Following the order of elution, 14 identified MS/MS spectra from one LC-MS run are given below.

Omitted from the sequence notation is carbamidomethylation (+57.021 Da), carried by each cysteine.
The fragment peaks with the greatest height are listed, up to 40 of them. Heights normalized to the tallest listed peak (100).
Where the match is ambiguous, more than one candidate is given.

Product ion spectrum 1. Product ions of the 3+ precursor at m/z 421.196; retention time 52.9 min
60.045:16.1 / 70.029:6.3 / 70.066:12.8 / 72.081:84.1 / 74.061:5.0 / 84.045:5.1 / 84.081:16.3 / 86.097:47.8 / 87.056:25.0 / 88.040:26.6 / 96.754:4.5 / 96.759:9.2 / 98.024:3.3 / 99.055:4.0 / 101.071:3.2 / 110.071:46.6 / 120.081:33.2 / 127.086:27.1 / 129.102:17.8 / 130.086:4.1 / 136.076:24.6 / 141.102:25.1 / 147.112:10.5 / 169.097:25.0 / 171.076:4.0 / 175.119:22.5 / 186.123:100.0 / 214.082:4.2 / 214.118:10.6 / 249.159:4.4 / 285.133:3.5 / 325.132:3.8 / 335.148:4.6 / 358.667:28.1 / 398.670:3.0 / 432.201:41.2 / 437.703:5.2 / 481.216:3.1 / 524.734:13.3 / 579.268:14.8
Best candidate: NVSSGTHFPCR
ID confidence: 0.99
Theoretical neutral mass: 1260.5670 Da; Bond coverage: 8 of 10
Annotation:
- 60.045: Imm-S
- 70.066: Imm-P
- 72.081: Imm-V
- 74.061: Imm-T
- 87.056: a1
- 110.071: Imm-H
- 120.081: Imm-F
- 175.119: y1
- 186.123: a2
- 214.118: b2
- 285.133: int HF
- 335.148: y2
- 358.667: y5^2+
- 432.201: y3
- 437.703: y7^2+
- 481.216: y8^2+
- 524.734: y9^2+
- 579.268: y4

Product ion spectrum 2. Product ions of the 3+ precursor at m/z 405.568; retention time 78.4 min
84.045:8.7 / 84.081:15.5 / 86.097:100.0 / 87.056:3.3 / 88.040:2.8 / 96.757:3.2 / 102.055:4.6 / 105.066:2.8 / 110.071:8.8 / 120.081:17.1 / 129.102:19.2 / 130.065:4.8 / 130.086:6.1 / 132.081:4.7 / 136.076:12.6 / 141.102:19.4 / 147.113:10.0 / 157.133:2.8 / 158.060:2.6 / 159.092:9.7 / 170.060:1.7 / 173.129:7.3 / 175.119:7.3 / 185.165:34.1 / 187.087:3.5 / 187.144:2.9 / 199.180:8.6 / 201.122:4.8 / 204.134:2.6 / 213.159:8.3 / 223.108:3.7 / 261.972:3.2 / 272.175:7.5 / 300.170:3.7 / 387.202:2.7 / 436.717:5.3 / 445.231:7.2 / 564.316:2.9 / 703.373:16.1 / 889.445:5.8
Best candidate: VIIWAENNKK
ID confidence: 0.90
Theoretical neutral mass: 1213.6819 Da; Bond coverage: 4 of 9
Annotation:
- 84.045: Imm-E-H2O
- 84.081: Imm-K-NH3
- 86.097: Imm-L/I
- 87.056: Imm-N
- 102.055: Imm-E
- 129.102: y1-H2O
- 130.086: y1-NH3
- 147.113: y1
- 159.092: Imm-W
- 185.165: a2
- 213.159: b2
- 272.175: int IW-CO
- 300.170: int IW
- 436.717: y7-NH3^2+
- 445.231: y7^2+
- 703.373: y6
- 889.445: y7

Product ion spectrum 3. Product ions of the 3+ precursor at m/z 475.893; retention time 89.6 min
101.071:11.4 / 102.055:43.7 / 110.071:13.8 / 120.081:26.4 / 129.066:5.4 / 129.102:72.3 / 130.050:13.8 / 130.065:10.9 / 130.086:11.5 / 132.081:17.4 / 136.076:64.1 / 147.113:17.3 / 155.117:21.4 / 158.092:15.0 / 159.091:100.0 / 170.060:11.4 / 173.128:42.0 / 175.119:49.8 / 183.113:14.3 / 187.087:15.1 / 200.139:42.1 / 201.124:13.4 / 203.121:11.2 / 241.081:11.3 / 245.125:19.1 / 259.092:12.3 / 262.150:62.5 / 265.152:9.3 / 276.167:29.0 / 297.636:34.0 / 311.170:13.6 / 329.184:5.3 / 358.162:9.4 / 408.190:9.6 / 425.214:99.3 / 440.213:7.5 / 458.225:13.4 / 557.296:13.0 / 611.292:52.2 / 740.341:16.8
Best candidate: AKEEVEEWYSR
ID confidence: 0.99
Theoretical neutral mass: 1424.6572 Da; Bond coverage: 9 of 10
Annotation:
- 102.055: Imm-E
- 136.076: Imm-Y
- 158.092: y1-NH3
- 159.091: Imm-W
- 175.119: y1
- 183.113: b2-NH3
- 200.139: b2
- 241.081: int EE-H2O
- 245.125: y2-NH3
- 259.092: int EE
- 262.150: y2
- 297.636: y4-NH3^2+
- 311.170: b3-H2O
- 329.184: b3
- 358.162: int EEV
- 408.190: b7^2+
- 425.214: y3
- 440.213: b4-H2O
- 458.225: b4
- 557.296: b5
- 611.292: y4
- 740.341: y5

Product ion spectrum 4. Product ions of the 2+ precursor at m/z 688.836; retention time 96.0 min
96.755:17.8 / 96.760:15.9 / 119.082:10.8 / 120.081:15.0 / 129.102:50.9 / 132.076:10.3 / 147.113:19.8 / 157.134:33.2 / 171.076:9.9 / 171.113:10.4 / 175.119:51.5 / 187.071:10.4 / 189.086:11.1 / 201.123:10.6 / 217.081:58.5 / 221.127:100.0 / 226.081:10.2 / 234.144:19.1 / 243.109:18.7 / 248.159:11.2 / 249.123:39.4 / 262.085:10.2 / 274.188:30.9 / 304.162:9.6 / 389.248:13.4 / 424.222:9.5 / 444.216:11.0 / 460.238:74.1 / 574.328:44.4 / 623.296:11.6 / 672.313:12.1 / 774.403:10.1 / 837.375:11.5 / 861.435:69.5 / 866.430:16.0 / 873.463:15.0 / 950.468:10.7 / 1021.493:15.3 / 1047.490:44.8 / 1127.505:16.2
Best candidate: TDLGESAEGQTLR
ID confidence: 0.99
Theoretical neutral mass: 1375.6579 Da; Bond coverage: 7 of 12
Annotation:
- 175.119: y1
- 189.086: a2
- 217.081: b2
- 389.248: y3
- 574.328: y5
- 774.403: y7
- 861.435: y8
- 1047.490: y10

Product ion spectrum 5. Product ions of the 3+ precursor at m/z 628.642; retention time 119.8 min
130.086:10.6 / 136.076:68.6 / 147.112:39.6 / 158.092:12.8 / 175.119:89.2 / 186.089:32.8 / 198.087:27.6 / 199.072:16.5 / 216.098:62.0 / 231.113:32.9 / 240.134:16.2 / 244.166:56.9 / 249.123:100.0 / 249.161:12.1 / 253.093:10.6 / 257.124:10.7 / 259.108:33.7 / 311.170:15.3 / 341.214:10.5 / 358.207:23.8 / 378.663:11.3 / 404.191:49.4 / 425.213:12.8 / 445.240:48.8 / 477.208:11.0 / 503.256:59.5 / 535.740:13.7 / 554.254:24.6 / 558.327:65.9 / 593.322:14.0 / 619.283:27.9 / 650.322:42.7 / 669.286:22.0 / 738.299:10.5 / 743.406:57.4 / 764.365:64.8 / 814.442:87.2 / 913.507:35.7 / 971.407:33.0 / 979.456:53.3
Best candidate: PAAANEDSSQVANALSNPK
ID confidence: 0.99
Theoretical neutral mass: 1882.9021 Da; Bond coverage: 13 of 18
Annotation:
- 130.086: y1-NH3
- 147.112: y1
- 240.134: b3
- 244.166: y2
- 257.124: int AAN
- 311.170: b4
- 358.207: y3
- 425.213: b5
- 445.240: y4
- 554.254: b6
- 558.327: y5
- 669.286: b7
- 738.299: b8-H2O
- 743.406: y7
- 814.442: y8
- 913.507: y9
- 971.407: b10
Further peaks fit a co-eluting peptide: EFSQNFVNDR, 2+, precursor 628.29. Ions: y1 175.119, y3 404.191, y4 503.256, y5 650.322, y6 764.365, y8 979.456

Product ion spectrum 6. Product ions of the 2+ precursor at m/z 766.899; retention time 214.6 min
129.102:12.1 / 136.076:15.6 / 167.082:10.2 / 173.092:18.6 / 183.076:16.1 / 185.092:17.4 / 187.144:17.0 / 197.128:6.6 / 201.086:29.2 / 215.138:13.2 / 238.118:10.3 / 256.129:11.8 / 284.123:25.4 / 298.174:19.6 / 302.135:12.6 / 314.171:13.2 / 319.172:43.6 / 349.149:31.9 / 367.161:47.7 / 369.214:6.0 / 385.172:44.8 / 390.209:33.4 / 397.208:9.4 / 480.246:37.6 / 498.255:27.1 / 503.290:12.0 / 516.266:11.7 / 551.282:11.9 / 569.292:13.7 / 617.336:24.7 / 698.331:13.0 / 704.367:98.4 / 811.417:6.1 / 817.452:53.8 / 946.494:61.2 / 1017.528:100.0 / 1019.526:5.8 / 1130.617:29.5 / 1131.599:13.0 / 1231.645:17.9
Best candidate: EATTLAEISNLAGRS
ID confidence: 0.99
Theoretical neutral mass: 1531.7842 Da; Bond coverage: 11 of 14
Annotation:
- 173.092: a2
- 183.076: b2-H2O
- 187.144: int TL-CO
- 197.128: int TL-H2O
- 201.086: b2
- 215.138: int TL
- 284.123: b3-H2O
- 302.135: b3
- 314.171: int LAE
- 319.172: y3
- 385.172: b4-H2O
- 390.209: y4
- 498.255: b5-H2O
- 503.290: y5
- 516.266: b5
- 569.292: b6-H2O
- 617.336: y6
- 698.331: b7-H2O
- 704.367: y7
- 811.417: b8-H2O
- 817.452: y8
- 946.494: y9
- 1017.528: y10
- 1130.617: y11

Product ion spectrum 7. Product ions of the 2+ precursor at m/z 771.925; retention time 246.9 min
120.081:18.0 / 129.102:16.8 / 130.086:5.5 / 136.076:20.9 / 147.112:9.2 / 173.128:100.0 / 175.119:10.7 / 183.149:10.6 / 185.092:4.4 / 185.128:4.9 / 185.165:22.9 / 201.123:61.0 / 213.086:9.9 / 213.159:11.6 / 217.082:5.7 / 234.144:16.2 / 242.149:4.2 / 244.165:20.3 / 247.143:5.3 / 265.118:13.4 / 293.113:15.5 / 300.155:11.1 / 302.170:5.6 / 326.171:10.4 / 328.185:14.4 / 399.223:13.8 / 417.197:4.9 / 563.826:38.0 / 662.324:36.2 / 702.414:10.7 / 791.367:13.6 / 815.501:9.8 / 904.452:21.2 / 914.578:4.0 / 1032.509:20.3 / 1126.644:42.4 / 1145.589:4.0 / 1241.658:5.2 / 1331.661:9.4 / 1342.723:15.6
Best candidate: TVTDPDVINQLISK
ID confidence: 0.99
Theoretical neutral mass: 1541.8301 Da; Bond coverage: 7 of 13
Annotation:
- 129.102: y1-H2O
- 130.086: y1-NH3
- 147.112: y1
- 173.128: a2
- 185.092: int DP-CO
- 201.123: b2
- 213.086: int DP
- 217.082: int TD
- 234.144: y2
- 242.149: int QL
- 302.170: b3
- 417.197: b4
- 563.826: y10^2+
- 702.414: y6
- 815.501: y7
- 1126.644: y10
- 1342.723: y12
Further peaks fit a co-eluting peptide: LVDALQLEPNEFR, 2+, precursor 772.41. Ions: y1 175.119, b2 213.159, b3 328.185, b4 399.223, y5 662.324, y6 791.367, y7 904.452, y8 1032.509, y9 1145.589, y11 1331.661

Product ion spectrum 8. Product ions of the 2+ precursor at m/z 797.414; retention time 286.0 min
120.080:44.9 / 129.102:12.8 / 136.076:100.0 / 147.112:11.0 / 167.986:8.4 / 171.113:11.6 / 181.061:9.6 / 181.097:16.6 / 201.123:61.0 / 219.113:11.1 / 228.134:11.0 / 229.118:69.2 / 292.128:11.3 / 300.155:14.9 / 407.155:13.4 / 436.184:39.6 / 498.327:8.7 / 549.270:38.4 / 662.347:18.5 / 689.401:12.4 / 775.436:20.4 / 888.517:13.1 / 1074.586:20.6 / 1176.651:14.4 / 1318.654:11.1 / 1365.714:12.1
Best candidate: VEYQDALLLLCEK
ID confidence: 0.99
Theoretical neutral mass: 1592.8120 Da; Bond coverage: 9 of 12
Annotation:
- 129.102: y1-H2O
- 136.076: Imm-Y
- 147.112: y1
- 201.123: a2
- 229.118: b2
- 292.128: int YQ
- 300.155: int DAL
- 407.155: int YQD
- 436.184: y3
- 549.270: y4
- 662.347: y5
- 775.436: y6
- 888.517: y7
- 1074.586: y9
- 1318.654: b11
- 1365.714: y11

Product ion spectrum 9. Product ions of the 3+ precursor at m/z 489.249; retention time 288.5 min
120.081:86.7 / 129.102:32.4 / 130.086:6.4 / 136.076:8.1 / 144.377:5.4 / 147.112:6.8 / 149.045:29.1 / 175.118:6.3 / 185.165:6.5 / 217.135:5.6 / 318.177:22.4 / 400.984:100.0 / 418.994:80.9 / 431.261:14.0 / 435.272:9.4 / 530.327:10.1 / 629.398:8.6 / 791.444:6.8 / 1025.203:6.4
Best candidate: DSENFPFVVLGNK
ID confidence: 0.90
Theoretical neutral mass: 1464.7249 Da; Bond coverage: 5 of 12
Annotation:
- 120.081: Imm-F
- 129.102: y1-H2O
- 130.086: y1-NH3
- 147.112: y1
- 318.177: y3
- 431.261: y4
- 530.327: y5
- 629.398: y6

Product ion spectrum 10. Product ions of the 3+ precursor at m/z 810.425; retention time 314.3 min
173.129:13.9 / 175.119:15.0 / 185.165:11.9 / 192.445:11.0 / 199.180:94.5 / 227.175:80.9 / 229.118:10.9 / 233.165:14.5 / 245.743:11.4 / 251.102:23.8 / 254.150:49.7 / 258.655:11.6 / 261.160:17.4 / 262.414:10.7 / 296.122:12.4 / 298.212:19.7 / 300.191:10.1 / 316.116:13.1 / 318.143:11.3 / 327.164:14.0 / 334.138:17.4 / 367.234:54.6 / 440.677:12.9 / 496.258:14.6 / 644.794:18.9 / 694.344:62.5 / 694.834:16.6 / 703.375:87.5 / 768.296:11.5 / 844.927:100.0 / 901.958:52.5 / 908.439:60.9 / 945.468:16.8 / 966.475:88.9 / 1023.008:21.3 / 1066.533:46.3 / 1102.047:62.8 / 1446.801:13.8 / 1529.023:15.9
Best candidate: IIASIENPADVCVLSARPYGQR
ID confidence: 0.90
Theoretical neutral mass: 2428.2533 Da; Bond coverage: 8 of 21
Annotation:
- 175.119: y1
- 199.180: a2
- 227.175: b2
- 298.212: b3
- 300.191: int VLS
- 318.143: int PYG
- 367.234: b4-H2O
- 703.375: y12^2+
- 844.927: y15^2+
- 901.958: y16^2+
- 966.475: y17^2+
- 1023.008: y18^2+
- 1066.533: y19^2+
- 1102.047: y20^2+

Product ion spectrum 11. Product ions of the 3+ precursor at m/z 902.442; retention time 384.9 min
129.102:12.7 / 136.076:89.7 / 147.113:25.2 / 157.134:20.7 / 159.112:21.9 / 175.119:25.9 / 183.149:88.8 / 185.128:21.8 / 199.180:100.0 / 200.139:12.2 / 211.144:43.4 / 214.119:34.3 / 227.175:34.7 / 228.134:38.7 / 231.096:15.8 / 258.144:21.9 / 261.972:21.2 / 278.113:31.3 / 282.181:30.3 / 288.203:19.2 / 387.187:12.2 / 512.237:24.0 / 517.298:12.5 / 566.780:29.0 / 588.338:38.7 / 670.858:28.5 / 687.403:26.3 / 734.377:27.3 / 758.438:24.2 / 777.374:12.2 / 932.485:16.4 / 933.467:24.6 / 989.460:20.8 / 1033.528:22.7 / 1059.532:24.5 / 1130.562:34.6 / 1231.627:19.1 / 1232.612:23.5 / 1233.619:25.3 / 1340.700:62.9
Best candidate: LLDQGEGEFYNVPIADDAAVALQEK
ID confidence: 0.90
Theoretical neutral mass: 2704.3232 Da; Bond coverage: 11 of 24
Annotation:
- 129.102: y1-H2O
- 136.076: Imm-Y
- 147.113: y1
- 157.134: int IA-CO
- 183.149: int PI-CO
- 185.128: int IA
- 199.180: a2
- 211.144: int PI
- 214.119: int NV
- 227.175: b2
- 258.144: y2-H2O
- 278.113: int YN
- 282.181: int PIA
- 387.187: y3-NH3
- 512.237: int PIADD
- 517.298: y4
- 588.338: y5
- 670.858: y13^2+
- 687.403: y6
- 758.438: y7
- 932.485: y17^2+
- 989.460: b9
- 1059.532: y10
- 1130.562: y11
- 1340.700: y13

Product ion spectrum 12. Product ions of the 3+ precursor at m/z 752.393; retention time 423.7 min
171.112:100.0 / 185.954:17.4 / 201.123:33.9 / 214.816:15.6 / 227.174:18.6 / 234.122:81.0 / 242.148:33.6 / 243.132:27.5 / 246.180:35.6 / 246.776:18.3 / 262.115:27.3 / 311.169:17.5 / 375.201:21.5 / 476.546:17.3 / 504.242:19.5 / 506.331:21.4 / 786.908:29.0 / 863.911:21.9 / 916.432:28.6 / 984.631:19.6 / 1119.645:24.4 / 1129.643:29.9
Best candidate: GLASNIQADEHSNVAIEFIVK
ID confidence: 0.90
Theoretical neutral mass: 2254.1594 Da; Bond coverage: 5 of 20
Annotation:
- 171.112: b2
- 242.148: b3
- 246.180: y2
- 311.169: b4-H2O
- 506.331: y4
- 1119.645: y10

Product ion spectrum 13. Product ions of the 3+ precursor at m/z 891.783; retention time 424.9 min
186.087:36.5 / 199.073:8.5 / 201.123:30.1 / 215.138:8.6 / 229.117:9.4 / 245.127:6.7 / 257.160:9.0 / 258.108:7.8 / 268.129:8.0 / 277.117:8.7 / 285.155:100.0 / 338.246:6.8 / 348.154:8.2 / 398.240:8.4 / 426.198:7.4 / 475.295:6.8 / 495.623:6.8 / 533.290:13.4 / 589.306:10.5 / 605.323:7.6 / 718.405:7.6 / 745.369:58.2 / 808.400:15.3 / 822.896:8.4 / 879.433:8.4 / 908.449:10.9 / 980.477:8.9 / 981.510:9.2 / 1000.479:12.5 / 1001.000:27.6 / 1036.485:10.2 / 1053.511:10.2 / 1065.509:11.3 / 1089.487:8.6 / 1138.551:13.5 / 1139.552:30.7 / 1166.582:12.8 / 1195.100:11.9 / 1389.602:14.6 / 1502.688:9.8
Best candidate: NAVIFEAISLIIHYDNDPDQMVR
ID confidence: 0.90
Theoretical neutral mass: 2672.3268 Da; Bond coverage: 9 of 22
Annotation:
- 186.087: b2
- 201.123: int IS
- 257.160: a3
- 268.129: b3-NH3
- 277.117: int FE
- 285.155: b3
- 348.154: int FEA
- 398.240: b4
- 533.290: y4
- 745.369: y6
- 908.449: y15^2+
- 1000.479: y17^2+
- 1138.551: y19^2+
- 1195.100: y20^2+
- 1389.602: y11
- 1502.688: y12

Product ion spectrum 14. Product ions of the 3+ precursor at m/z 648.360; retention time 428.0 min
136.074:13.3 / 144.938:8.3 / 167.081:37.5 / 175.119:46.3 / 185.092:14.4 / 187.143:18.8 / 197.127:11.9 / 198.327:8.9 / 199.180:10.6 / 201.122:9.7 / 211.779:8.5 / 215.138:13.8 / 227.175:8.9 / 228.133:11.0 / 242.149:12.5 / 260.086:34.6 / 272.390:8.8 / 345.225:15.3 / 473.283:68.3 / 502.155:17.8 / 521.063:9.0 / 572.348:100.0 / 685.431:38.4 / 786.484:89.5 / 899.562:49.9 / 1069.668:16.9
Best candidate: EMSGDLLQGLLTLVQVAR
ID confidence: 0.90
Theoretical neutral mass: 1942.0557 Da; Bond coverage: 8 of 17
Annotation:
- 175.119: y1
- 187.143: int LT-CO
- 197.127: int LT-H2O
- 199.180: int LL-CO
- 215.138: int LT
- 227.175: int LL
- 228.133: int VQ
- 242.149: int LQ
- 260.086: int SGD
- 345.225: y3
- 473.283: y4
- 502.155: b5-H2O
- 572.348: y5
- 685.431: y6
- 786.484: y7
- 899.562: y8
- 1069.668: y10

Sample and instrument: This sample is of Trichoplax sp. H2 origin. The enzyme used for digestion was trypsin. Measured on Q Exactive (HCD).